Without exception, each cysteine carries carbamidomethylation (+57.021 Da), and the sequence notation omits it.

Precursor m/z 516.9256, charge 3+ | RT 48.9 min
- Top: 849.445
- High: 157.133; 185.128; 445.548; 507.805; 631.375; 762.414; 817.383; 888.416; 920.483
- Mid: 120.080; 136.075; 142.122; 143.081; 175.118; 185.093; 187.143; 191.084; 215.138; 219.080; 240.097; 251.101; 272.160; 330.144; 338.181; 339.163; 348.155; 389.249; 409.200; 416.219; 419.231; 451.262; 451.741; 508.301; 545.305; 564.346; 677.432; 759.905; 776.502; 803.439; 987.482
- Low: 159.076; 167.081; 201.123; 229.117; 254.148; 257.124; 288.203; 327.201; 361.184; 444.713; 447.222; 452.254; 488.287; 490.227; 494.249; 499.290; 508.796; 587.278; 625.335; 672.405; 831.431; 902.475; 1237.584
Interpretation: ITPSYVAFT[-18.0106]PEGER, probability 0.85; or none of these, probability 0.15
PTMs: dehydration on T9; Chemical formula: C71H105N17O22; Calculated monoisotopic mass: 1547.7620 Da; Precursor error: -4.5 ppm; Share of listed intensity explained: 22%; Source protein: Endoplasmic reticulum chaperone BiP (HSPA5, P11021); Species: Homo sapiens; Neutral mass: 1547.755 Da; Order not shown by the fragments: I1-T2, S4-Y5, F8-T9, G12-E13
Peak annotations: 888.416 -> y(8) | 445.548 -> y(12)+++ | 817.383 -> y(7) | 187.143 -> a(2) | 136.075 -> Y immonium | 175.118 -> y(1) | 215.138 -> b(2) | 987.482 -> y(9) | 120.080 -> F immonium | 409.200 -> y(7)++ | 1237.584 -> y(11) | 587.278 -> y(5) | 361.184 -> y(3) | 494.249 -> y(9)++ | 490.227 -> y(4) | 444.713 -> y(8)++

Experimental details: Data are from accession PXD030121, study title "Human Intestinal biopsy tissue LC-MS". Source organism: Homo sapiens. Recorded for this sample: material: colon biopsy tissue; clinical group: severe ulcerative colitis; treatment: none (no infliximab history). Peptides were produced with trypsin as the protease. Spectra were recorded on Orbitrap Exploris 480 using HCD fragmentation.